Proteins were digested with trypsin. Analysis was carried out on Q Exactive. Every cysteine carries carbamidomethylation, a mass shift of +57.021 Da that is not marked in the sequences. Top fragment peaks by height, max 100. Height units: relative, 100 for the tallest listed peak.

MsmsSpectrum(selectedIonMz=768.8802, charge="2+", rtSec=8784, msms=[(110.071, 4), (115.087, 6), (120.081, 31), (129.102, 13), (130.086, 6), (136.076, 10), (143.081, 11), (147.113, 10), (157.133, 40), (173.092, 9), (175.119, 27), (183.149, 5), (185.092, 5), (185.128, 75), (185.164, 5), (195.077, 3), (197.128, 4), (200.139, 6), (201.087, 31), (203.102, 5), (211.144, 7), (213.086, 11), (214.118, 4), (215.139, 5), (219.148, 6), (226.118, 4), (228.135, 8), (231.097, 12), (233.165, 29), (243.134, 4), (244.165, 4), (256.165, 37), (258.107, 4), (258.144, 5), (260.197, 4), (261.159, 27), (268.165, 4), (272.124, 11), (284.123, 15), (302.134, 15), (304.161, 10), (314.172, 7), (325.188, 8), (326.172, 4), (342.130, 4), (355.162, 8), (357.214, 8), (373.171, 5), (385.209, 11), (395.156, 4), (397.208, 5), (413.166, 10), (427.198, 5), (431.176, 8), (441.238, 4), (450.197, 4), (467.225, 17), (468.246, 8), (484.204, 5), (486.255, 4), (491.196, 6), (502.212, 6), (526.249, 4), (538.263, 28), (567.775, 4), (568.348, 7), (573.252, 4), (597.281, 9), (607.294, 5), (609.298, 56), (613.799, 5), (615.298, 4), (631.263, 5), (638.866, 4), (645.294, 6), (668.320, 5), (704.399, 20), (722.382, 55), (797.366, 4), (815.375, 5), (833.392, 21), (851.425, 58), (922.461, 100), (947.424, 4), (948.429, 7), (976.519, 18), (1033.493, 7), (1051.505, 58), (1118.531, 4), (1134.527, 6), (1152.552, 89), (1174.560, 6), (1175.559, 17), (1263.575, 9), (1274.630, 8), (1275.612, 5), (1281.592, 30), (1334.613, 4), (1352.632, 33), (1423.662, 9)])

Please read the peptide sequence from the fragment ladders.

The precursor, m/z 768.8802 with charge state 2+, has neutral mass 1535.746 Da.

y ions read from the C-terminal end; the starting point is water plus a proton (19.018):
y1 175.119: +156.101 = R
y2 304.161: +129.042 = E
y3 467.225: +163.064 = Y
y4 538.263: +71.038 = A
y5 609.298: +71.035 = A
y6 722.382: +113.084 = L/I
y7 851.425: +129.043 = E
y8 922.461: +71.036 = A
y9 1051.505: +129.044 = E
y10 1152.552: +101.047 = T
y11 1281.592: +129.040 = E
y12 1352.632: +71.040 = A
y13 1423.662: +71.030 = A
Interval from the last y ion to the full peptide (MH+): 113.09 = L/I

b ladder as read from the N-terminus, with a proton (1.007) as the base:
b2 185.128: +184.121 = perhaps A + L/I (order unknown)
b3 256.165: +71.037 = A
b4 385.209: +129.044 = E
b5 486.255: +101.046 = T
b6 615.298: +129.043 = E
b8 815.375: +200.077 = perhaps A + E (order unknown)

The peptide LAAETEAEIAAYER is the match, with a theoretical mass of 1535.747 Da. Note that the steps do not separate L from I.

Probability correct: 99%
What each peak is:
115.09 → internal-AA-CO
136.08 → imm. Y
143.08 → internal-AA
157.13 → a2
173.09 → internal-AE-CO
175.12 → y1
185.13 → b2
201.09 → internal-AE
203.10 → internal-ET-CO
213.09 → internal-ET-H2O
215.14 → internal-EI-CO
231.10 → internal-ET
243.13 → internal-EI
256.17 → b3
272.12 → internal-AAE
284.12 → internal-AET-H2O
302.13 → internal-AET
304.16 → y2
314.17 → internal-AEI
357.21 → a4
373.17 → internal-AAET
385.21 → b4
431.18 → internal-AETE
450.20 → y3-NH3
467.23 → y3
468.25 → b5-H2O
486.26 → b5
538.26 → y4
567.78 → y10-H2O^2
609.30 → y5
615.30 → b6
668.32 → b7-H2O
722.38 → y6
797.37 → b8-H2O
815.38 → b8
851.43 → y7
922.46 → y8
1033.49 → y9-H2O
1051.51 → y9
1152.55 → y10
1263.58 → y11-H2O
1281.59 → y11
1334.61 → y12-H2O
1352.63 → y12
1423.66 → y13